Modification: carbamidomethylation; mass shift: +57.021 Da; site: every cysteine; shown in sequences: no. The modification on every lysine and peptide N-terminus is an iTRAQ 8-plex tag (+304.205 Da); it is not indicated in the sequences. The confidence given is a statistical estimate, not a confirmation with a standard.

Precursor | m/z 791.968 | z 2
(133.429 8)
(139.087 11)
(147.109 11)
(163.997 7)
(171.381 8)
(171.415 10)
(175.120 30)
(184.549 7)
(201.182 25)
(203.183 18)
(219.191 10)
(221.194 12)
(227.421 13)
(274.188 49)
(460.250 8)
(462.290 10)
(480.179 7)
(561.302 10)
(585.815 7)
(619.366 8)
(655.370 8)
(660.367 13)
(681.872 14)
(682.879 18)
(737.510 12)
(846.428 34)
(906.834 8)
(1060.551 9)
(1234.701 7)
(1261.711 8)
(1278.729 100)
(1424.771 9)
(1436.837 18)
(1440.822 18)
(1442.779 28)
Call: KGEVTGEVR
Est. probability: 99%
Other possibilities: -
Backbone bonds with an ion: 6 of 8
Order taken from the database: G2-E3, G6-E7
Labelled peaks:
(133.429 8) = ?
(139.087 11) = ?
(147.109 11) = ?
(163.997 7) = ?
(171.381 8) = ?
(171.415 10) = ?
(175.120 30) = y1
(184.549 7) = ?
(201.182 25) = ?
(203.183 18) = ?
(219.191 10) = ?
(221.194 12) = ?
(227.421 13) = ?
(274.188 49) = y2
(460.250 8) = y4
(462.290 10) = ?
(480.179 7) = ?
(561.302 10) = y5
(585.815 7) = ?
(619.366 8) = ?
(655.370 8) = b7 2+
(660.367 13) = y6
(681.872 14) = ?
(682.879 18) = ?
(737.510 12) = b1
(846.428 34) = y8
(906.834 8) = ?
(1060.551 9) = ?
(1234.701 7) = ?
(1261.711 8) = ?
(1278.729 100) = ?
(1424.771 9) = ?
(1436.837 18) = ?
(1440.822 18) = ?
(1442.779 28) = ?

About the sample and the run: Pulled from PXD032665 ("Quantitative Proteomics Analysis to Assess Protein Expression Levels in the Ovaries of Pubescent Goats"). Sample from Capra hircus. Sample details: strain: Anhui white goat; material: ovary; itraq mix: prepubertal and pubertal ovaries. Proteins were subjected to digestion with trypsin. Note that the instrument was Q Exactive HF.